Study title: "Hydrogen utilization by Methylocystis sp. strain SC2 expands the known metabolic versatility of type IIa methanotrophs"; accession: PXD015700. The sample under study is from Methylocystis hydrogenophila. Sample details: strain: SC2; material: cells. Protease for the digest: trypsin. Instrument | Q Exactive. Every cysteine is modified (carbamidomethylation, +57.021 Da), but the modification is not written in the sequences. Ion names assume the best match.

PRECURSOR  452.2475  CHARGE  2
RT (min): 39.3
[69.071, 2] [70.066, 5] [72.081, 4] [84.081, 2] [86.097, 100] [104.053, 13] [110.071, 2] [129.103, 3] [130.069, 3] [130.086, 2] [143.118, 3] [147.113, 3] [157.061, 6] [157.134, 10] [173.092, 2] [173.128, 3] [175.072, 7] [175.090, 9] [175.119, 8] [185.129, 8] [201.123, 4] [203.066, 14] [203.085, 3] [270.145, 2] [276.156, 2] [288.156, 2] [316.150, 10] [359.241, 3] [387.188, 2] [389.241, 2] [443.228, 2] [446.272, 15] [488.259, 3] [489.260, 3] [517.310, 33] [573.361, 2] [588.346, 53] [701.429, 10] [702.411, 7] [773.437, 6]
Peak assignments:
  86.097 imm L/I
  157.134 internal IA-CO
  173.128 internal SL-CO
  175.072 a2
  175.119 y1
  185.129 internal IA
  201.123 internal SL
  203.066 b2
  288.156 a3
  316.150 b3
  359.241 y3
  387.188 b4
  446.272 y4
  517.310 y5
  588.346 y6
  701.429 y7
Candidate: SDIAASLAR - 0.99
Theoretical neutral mass: 902.4821 Da
Precursor mass error: -1.9 ppm
Cleavages seen: 6 of 8
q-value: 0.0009
Protein match: Hydroxylamine reductase (hcp, A0ABX6ELZ8)
Position in protein: 544-552
Neutral mass: 902.480 Da